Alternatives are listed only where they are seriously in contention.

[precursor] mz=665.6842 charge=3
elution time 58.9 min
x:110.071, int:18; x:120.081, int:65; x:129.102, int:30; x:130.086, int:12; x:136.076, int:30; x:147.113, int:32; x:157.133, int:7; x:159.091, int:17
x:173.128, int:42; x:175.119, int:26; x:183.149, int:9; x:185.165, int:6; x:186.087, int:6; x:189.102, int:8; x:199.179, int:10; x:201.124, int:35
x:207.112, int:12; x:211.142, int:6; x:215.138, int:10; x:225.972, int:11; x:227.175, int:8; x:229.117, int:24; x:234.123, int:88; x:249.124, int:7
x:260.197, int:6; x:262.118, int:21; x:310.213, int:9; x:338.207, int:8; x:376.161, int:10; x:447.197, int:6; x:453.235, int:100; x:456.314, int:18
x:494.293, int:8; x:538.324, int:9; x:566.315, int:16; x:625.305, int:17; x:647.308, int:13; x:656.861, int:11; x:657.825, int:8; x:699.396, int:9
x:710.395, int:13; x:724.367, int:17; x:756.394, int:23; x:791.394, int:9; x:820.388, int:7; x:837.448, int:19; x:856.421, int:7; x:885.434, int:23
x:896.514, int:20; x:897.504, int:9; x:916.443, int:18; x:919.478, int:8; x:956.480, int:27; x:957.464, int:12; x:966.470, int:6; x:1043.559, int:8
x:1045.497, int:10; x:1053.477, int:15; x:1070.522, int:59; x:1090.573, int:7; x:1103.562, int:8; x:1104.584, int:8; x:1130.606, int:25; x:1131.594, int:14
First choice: VPAGNWVLIEGC(cam)DQPIVK [90%]
Modifications: carbamidomethylation on C12; Calculated mass: 1994.0295 Da; Error: +0.6 ppm; Share of listed intensity explained: 17%; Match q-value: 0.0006; Protein match: 116 kDa U5 small nuclear ribonucleoprotein component (eftud2, A0A2U9CU03); Residues: 543-560; Protein's organism: Scophthalmus maximus; Neutral mass: 1994.031 Da; Order not fixed by the main ion series: V1-W6, G11-C12, D13-Q14, P15-V17
Ion assignments:
x:110.071, int:18, assignment:?; x:120.081, int:65, assignment:?; x:129.102, int:30, assignment:y(1)-H2O; x:130.086, int:12, assignment:y(1)-NH3; x:136.076, int:30, assignment:?; x:147.113, int:32, assignment:y(1); x:157.133, int:7, assignment:?; x:159.091, int:17, assignment:imm. W
x:173.128, int:42, assignment:?; x:175.119, int:26, assignment:?; x:183.149, int:9, assignment:?; x:185.165, int:6, assignment:?; x:186.087, int:6, assignment:?; x:189.102, int:8, assignment:?; x:199.179, int:10, assignment:?; x:201.124, int:35, assignment:?
x:207.112, int:12, assignment:?; x:211.142, int:6, assignment:?; x:215.138, int:10, assignment:?; x:225.972, int:11, assignment:?; x:227.175, int:8, assignment:?; x:229.117, int:24, assignment:?; x:234.123, int:88, assignment:?; x:249.124, int:7, assignment:?
x:260.197, int:6, assignment:?; x:262.118, int:21, assignment:?; x:310.213, int:9, assignment:?; x:338.207, int:8, assignment:?; x:376.161, int:10, assignment:?; x:447.197, int:6, assignment:?; x:453.235, int:100, assignment:?; x:456.314, int:18, assignment:y(4)
x:494.293, int:8, assignment:?; x:538.324, int:9, assignment:?; x:566.315, int:16, assignment:?; x:625.305, int:17, assignment:b(6); x:647.308, int:13, assignment:?; x:656.861, int:11, assignment:?; x:657.825, int:8, assignment:?; x:699.396, int:9, assignment:y(6)
x:710.395, int:13, assignment:?; x:724.367, int:17, assignment:b(7); x:756.394, int:23, assignment:?; x:791.394, int:9, assignment:?; x:820.388, int:7, assignment:?; x:837.448, int:19, assignment:b(8); x:856.421, int:7, assignment:?; x:885.434, int:23, assignment:?
x:896.514, int:20, assignment:?; x:897.504, int:9, assignment:?; x:916.443, int:18, assignment:y(8); x:919.478, int:8, assignment:?; x:956.480, int:27, assignment:?; x:957.464, int:12, assignment:?; x:966.470, int:6, assignment:?; x:1043.559, int:8, assignment:?
x:1045.497, int:10, assignment:y(9); x:1053.477, int:15, assignment:?; x:1070.522, int:59, assignment:?; x:1090.573, int:7, assignment:?; x:1103.562, int:8, assignment:?; x:1104.584, int:8, assignment:?; x:1130.606, int:25, assignment:?; x:1131.594, int:14, assignment:?

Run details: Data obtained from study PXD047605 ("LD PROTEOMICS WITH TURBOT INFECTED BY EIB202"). The sample analysed here came from Scophthalmus maximus. Protease used: trypsin. Peptides were fragmented with HCD and the spectra were recorded on Q Exactive HF.